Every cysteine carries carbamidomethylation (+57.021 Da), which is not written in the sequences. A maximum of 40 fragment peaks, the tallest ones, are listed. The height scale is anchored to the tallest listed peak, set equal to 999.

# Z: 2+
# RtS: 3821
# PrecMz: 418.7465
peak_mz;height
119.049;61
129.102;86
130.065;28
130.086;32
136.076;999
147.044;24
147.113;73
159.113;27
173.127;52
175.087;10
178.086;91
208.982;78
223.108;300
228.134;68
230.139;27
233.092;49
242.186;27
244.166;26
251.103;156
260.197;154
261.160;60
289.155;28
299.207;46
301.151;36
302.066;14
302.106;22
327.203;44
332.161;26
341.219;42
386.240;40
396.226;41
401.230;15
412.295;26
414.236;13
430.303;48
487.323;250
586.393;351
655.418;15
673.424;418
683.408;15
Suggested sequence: YSVGGILK, near certain
Calculated monoisotopic mass: 835.4804 Da
Explained intensity: 82%
Cleavages seen: 6 of 7
Source protein: Tautomerase (BSQ49_04735, A0A3S6QNK1)
Protein positions: 51-58
Protein's organism: Liquorilactobacillus hordei
Observed mass: 835.478 Da
Residues the ladder does not order: G5-I6
Peak identities: 136.08 (imm. Y), 673.42 (y7), 586.39 (y6), 223.11 (a2), 487.32 (y5), 251.10 (b2), 260.20 (y2), 129.10 (y1-H2O), 147.11 (y1), 228.13 (int(GGI)), 233.09 (b2-H2O), 430.30 (y4), 327.20 (int(VGGI)), 341.22 (int(GGIL)), 301.15 (int(SVGG)), 130.09 (y1-NH3), 242.19 (y2-H2O), 332.16 (b3-H2O), 412.30 (y4-H2O), 244.17 (y5^2), 655.42 (y7-H2O)

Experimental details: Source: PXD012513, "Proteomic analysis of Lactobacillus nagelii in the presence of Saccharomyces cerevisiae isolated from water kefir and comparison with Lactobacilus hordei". Sample details: organism: Liquorilactobacillus hordei; strain: TMW 1.1822; material: whole culture cells; treatment: none (single culture); time: 10 hour; medium: water kefir medium. Proteolytic enzyme: trypsin. Recorded with HCD fragmentation (instrument: Q Exactive HF).